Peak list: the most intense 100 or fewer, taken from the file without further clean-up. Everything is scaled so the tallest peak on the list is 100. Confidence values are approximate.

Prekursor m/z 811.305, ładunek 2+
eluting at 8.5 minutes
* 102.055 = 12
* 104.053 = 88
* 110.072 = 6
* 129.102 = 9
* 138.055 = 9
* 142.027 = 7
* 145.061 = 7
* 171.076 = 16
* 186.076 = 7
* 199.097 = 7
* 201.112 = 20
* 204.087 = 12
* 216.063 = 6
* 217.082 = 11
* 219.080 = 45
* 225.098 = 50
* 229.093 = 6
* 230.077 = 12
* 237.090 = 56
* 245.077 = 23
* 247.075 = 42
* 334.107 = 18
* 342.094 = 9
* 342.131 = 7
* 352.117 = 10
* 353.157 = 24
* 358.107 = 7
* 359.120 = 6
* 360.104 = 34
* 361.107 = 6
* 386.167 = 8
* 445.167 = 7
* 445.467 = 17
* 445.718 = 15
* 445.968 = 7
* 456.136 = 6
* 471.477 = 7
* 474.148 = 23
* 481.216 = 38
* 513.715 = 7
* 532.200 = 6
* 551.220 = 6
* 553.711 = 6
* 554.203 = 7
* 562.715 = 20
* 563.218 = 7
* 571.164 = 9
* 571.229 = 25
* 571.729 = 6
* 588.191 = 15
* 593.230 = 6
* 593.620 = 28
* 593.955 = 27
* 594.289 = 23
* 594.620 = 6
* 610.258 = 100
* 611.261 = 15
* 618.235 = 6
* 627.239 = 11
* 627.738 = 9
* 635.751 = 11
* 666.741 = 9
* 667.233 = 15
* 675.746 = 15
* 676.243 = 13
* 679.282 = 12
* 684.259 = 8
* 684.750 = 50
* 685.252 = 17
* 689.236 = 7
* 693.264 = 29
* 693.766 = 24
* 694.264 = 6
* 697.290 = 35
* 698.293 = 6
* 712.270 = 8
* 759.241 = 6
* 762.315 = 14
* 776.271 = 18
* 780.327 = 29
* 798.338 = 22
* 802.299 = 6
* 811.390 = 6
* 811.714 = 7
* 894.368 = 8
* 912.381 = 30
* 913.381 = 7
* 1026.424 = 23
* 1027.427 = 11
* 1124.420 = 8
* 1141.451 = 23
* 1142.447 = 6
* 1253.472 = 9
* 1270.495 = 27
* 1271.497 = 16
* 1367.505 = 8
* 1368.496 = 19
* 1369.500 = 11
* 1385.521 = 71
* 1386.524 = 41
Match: SHQQESTNNDEDMS
Reliability: 99%
Mods: none
Elemental formula: C60H92N20O31S
Explained intensity: 76%
Species: Mus musculus
Precursor neutral mass: 1620.595 Da
Stretches of unproven order: S1-H2, M13-S14
Interpreted peaks: 237.09 is y2 | 352.12 is y3 | 225.10 is b2 | 353.16 is b3 | 481.22 is b4 | 610.26 is b5 | 697.29 is b6 | 798.34 is b7 | 912.38 is b8 | 1026.42 is b9 | 513.72 is b9(2+) | 1141.45 is b10 | 571.23 is b10(2+) | 1270.50 is b11 | 635.75 is b11(2+) | 1385.52 is b12 | 693.26 is b12(2+) | 219.08 is y2-H2O | 334.11 is y3-H2O | 593.23 is b5-NH3 | 679.28 is b6-H2O | 780.33 is b7-H2O | 894.37 is b8-H2O | 1124.42 is b10-NH3 | 562.72 is b10-NH3(2+) | 1253.47 is b11-NH3 | 627.24 is b11-NH3(2+) | 1367.51 is b12-H2O | 1368.50 is b12-NH3 | 684.26 is b12-H2O(2+) | 684.75 is b12-NH3(2+) | 802.30 is parent-H2O(2+) | 217.08 is int(ES) | 229.09 is int(NN) | 230.08 is int(ND) | 245.08 is int(DE) | 247.08 is int(DM) | 342.09 is int(DED-H2O) | 359.12 is int(NDE) | 360.10 is int(DED) | 386.17 is int(QQE) | 445.17 is int(TNND) | 474.15 is int(NDED) | 102.06 is imm E | 104.05 is imm M | 110.07 is imm H | 361.11 is int(DED)+i | 563.22 is b10-NH3(2+)+i | 571.73 is b10(2+)+i | 611.26 is b5+i | 627.74 is b11-NH3(2+)+i | 685.25 is b12-NH3(2+)+i | 693.77 is b12(2+)+i | 694.26 is b12(2+)+2i | 698.29 is b6+i | 913.38 is b8+i | 1027.43 is b9+i | 1142.45 is b10+i | 1271.50 is b11+i | 1369.50 is b12-NH3+i | 1386.52 is b12+i

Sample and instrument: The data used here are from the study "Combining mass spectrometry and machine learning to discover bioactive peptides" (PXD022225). Species of origin: Mus musculus. Experimental condition: material: brain; strain: C57BL/KS; genotype: Lepr db/+; health: lean control; time: age 15 weeks. The samples were not digested with a protease. Fragmentation by HCD.